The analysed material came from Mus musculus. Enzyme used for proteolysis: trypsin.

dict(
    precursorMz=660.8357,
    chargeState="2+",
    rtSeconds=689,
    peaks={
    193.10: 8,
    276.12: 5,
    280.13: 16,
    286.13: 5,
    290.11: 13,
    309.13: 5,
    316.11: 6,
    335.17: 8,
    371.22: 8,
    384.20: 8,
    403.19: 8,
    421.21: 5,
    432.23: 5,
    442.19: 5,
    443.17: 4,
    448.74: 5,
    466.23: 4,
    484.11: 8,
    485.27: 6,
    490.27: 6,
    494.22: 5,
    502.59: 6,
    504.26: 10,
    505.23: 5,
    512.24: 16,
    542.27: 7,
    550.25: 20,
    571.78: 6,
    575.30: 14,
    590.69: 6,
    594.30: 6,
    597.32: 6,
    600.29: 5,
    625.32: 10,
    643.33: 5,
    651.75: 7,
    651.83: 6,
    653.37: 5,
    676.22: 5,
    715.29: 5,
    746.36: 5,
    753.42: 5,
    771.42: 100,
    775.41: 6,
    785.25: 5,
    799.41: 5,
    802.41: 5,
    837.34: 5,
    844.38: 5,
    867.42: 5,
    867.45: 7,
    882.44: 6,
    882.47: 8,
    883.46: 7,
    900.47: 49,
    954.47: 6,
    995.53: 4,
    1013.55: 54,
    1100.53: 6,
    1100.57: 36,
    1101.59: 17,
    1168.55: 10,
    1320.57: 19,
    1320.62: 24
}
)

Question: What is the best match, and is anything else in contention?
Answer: (+57.02)-YSLEPVADELK [85%]; else another sequence or form [15%]

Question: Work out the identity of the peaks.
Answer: 280.13 a2 | 290.11 b2-H2O | 316.11 int. ADE | 371.22 y3-H2O | 403.19 b3-H2O | 421.21 b3 | 504.26 y4 | 542.27 y10-NH3^2 | 550.25 b4 | 575.30 y5 | 651.83 prec-H2O^2 | 746.36 b6 | 753.42 y7-H2O | 771.42 y7 | 882.44 y8-H2O | 900.47 y8 | 995.53 y9-H2O | 1013.55 y9 | 1100.57 y10

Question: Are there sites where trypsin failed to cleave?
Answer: No missed sites.